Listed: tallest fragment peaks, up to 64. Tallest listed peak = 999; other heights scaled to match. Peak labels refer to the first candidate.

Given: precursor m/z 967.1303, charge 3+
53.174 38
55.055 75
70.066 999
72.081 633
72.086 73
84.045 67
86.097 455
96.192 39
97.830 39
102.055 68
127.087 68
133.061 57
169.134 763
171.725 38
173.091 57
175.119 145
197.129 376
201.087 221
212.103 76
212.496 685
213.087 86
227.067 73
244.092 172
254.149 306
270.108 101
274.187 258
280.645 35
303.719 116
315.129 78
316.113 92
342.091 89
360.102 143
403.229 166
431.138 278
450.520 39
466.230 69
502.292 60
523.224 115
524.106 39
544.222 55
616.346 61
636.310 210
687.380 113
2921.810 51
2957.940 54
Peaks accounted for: 70.066 (Imm-P), 169.134 (int. VP-28), 72.081 (Imm-V), 86.097 (Imm-L/I), 197.129 (int. VP), 254.149 (int. PVG), 431.138 (int. AEDD), 274.187 (y2), 201.087 (int. AE), 636.310 (b6), 244.092 (b2), 403.229 (y3), 175.119 (y1), 360.102 (int. EDD), 523.224 (b5), 687.380 (y6), 270.108 (int. GPD), 316.113 (int. AED), 342.091 (int. EDD-18), 213.087 (int. PD), 315.129 (b3), 212.103 (int. PN), 227.067 (b2-17), 466.230 (int. PVGPD), 102.055 (Imm-E), 84.045 (Imm-E-18), 616.346 (y5), 502.292 (y4), 173.091 (int. AE-28)
Putative peptide: DQAAHLPNIAEDDVPVGPDEEANVEVR
Confidence: 0.90
Molecular formula: C122H191N35O47
Theoretical neutral mass: 2898.3632 Da
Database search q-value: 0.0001
Source protein: Serine--tRNA ligase (serS, A0A3F3H1T6)
Location: 99-125
Organism: Fructobacillus tropaeoli
Measured neutral mass: 2898.369 Da
Order taken from the database: D1-Q2, A4-H5, P7-E21

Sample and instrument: This one is from Fructobacillus tropaeoli. Sample conditions: strain: CRL 2034; material: cell-free extract; medium: MRSf; time: 24 h growth; extract: size-exclusion chromatography selenium peak fraction, trypsin digest. The peptides result from digestion with trypsin. Recorded with HCD fragmentation (instrument: Q Exactive HF).